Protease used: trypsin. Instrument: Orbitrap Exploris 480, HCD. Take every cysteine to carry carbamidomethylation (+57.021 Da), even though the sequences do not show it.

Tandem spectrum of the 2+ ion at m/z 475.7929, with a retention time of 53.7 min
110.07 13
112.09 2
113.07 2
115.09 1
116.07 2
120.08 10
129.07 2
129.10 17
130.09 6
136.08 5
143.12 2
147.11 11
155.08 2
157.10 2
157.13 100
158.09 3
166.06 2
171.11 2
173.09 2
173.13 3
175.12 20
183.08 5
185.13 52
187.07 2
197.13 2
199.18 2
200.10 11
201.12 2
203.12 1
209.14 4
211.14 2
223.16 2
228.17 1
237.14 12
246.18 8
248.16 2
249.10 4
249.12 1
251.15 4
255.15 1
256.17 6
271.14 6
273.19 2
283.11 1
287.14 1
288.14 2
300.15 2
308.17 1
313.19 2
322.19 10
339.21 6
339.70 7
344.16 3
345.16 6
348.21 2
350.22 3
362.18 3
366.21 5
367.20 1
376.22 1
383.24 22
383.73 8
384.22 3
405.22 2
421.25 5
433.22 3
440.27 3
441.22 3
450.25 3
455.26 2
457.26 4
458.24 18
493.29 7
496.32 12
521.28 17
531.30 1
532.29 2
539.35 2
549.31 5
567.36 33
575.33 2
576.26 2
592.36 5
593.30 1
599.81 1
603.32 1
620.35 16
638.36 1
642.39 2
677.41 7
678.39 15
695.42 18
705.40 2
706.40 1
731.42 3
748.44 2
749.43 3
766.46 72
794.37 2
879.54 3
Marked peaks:
- 147.11: y1 +K
- 246.18: y2 +V
- 383.24: y3 +H
- 496.32: y4 +L
- 567.36: y5 +A
- 695.42: y6 +Q
- 348.21: y6²⁺
- 766.46: y7 +A
- 383.73: y7²⁺
- 879.54: y8 +L
- 440.27: y8²⁺
- 185.13: b2 +AL
- 256.17: b3 +A
- 384.22: b4 +Q
- 455.26: b5 +A
- 705.40: b7 +LH
- 129.10: y1-H2O
- 130.09: y1-NH3
- 678.39: y6-NH3
- 339.70: y6-NH3²⁺
- 749.43: y7-NH3
- 366.21: b4-H2O
- 367.20: b4-NH3
- 157.13: a2
- 228.17: a3
- 677.41: a7
- 200.10: AQ internal
- 209.14: HV-CO internal
- 223.16: LH-CO internal
- 237.14: HV internal
- 251.15: LH internal
- 271.14: AQA internal
- 313.19: LAQ internal
- 322.19: ALH internal
- 350.22: LHV internal
- 421.25: ALHV internal
- 450.25: QALH internal
- 110.07: immonium H
Peptide candidates: {"ALAQALHVK": "99%"}
Matched intensity: 69%
Cleavages seen: 8 of 8
Precursor neutral mass: 949.571 Da
Peptide ends: one end was not made by the enzyme
Stretches of unproven order: none